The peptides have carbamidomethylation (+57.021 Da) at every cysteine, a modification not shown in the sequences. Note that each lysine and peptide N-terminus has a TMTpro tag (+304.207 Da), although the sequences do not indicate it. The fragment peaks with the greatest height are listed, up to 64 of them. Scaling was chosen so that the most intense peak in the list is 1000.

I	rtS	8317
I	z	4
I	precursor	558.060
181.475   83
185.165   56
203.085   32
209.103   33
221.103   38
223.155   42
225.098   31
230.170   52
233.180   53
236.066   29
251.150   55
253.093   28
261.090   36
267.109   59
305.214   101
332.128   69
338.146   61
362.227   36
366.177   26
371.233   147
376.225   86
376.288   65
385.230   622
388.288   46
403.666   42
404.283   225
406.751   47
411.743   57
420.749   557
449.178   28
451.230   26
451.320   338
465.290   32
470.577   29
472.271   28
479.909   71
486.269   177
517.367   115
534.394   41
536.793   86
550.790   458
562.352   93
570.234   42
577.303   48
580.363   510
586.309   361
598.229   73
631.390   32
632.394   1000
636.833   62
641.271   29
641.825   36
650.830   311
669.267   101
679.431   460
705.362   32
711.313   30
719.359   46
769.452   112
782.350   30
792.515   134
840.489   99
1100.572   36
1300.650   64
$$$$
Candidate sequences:
1. VLDHAMEAEHLVEK	99%
Molecular formula: C86[13C]14H163N21[15N]4O29S; Monoisotopic mass: 2228.2120 Da; Bond coverage: 13 of 13; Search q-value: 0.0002; Species: Mus musculus; Neutral mass: 2228.211 Da
Annotated peaks:
203.085 → int AM
209.103 → int HA
223.155 → int HL-28
225.098 → int DH-28
251.150 → int HL
253.093 → int DH
261.090 → int ME
267.109 → int EH
305.214 → intact tag
332.128 → int AME
338.146 → int AEH
366.177 → int LDH
376.225 → b4-18^2
376.288 → a1
385.230 → b4^2
404.283 → b1
411.743 → b5-18^2
420.749 → b5^2
451.230 → int AEHL
451.320 → y1
465.290 → y5^2
479.909 → b10^3
486.269 → b6^2
517.367 → b2
550.790 → b7^2
562.352 → y2-18
577.303 → b8-18^2
580.363 → y2
586.309 → b8^2
632.394 → b3
641.825 → b9-18^2
650.830 → b9^2
679.431 → y3
719.359 → b10^2
769.452 → b4
792.515 → y4
840.489 → b5
1100.572 → b7
1300.650 → b9

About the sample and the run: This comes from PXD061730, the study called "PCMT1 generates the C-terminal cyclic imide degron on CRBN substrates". Species listed for the study: Homo sapiens and Mus musculus. Sample conditions: run type: fraction series; material: hippocampus; tmt channels: wild type and Crbn knockout mice (4 each); fraction: 4. Cleavage enzyme: trypsin. The peptide ions were fragmented by HCD; the mass spectrometer was Orbitrap Eclipse.